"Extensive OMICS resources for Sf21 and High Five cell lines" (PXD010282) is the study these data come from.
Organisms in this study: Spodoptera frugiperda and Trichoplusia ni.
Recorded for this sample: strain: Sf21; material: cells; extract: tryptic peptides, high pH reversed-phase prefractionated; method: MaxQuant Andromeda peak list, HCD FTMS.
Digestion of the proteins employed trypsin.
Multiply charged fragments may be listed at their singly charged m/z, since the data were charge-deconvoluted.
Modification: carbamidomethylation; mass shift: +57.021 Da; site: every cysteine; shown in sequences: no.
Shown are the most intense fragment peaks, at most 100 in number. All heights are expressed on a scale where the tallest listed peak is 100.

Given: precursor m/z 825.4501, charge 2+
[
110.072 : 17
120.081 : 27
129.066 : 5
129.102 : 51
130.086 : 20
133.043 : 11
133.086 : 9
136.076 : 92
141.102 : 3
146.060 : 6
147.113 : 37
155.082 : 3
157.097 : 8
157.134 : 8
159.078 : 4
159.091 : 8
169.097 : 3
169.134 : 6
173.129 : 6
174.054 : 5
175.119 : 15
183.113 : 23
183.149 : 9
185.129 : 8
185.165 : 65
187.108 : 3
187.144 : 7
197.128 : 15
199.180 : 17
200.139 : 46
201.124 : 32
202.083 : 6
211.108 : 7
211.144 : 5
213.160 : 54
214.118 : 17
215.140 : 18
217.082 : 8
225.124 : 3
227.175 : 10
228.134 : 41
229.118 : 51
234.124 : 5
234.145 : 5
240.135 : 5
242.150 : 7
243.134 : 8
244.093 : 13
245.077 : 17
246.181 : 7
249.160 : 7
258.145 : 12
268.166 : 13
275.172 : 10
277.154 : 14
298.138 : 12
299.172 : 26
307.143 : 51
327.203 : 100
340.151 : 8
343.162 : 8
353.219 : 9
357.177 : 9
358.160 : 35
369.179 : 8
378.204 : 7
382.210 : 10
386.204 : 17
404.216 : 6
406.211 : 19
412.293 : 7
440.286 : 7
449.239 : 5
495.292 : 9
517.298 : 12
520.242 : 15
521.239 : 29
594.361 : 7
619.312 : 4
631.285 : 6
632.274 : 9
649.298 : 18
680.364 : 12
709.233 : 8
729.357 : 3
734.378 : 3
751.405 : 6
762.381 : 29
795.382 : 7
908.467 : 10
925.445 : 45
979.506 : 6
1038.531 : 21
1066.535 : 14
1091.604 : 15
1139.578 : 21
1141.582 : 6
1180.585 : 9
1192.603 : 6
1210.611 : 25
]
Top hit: LVNLATIYLQDVCK, very strong, 99%
Calculated monoisotopic mass: 1648.8858 Da | Mass error: -0.1 ppm | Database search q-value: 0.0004 | Neutral mass: 1648.886 Da | Order not shown by the fragments: L1-V2
Peak annotations:
  129.102 y1-H2O
  130.086 y1-NH3
  133.043 Imm-C(cam)
  136.076 Imm-Y
  147.113 y1
  157.134 int. LA-CO
  185.129 int. LA
  185.165 a2
  187.144 int. TI-CO
  197.128 int. TI-H2O
  200.139 int. NL-CO
  213.160 b2
  214.118 int. VN
  215.140 int. TI
  228.134 int. NL
  242.150 int. LQ
  244.093 int. QD
  249.160 int. IY-CO
  277.154 int. IY
  299.172 int. NLA
  307.143 y2
  327.203 b3
  343.162 int. QDV
  357.177 int. LQD
  378.204 int. TIY
  406.211 y3
  412.293 a4
  440.286 b4
  449.239 int. ATIY
  520.242 int. YLQD
  521.239 y4
  594.361 b6-H2O
  631.285 y5-H2O
  632.274 y5-NH3
  649.298 y5
  762.381 y6
  925.445 y7
  1038.531 y8
  1139.578 y9
  1192.603 y10-H2O
  1210.611 y10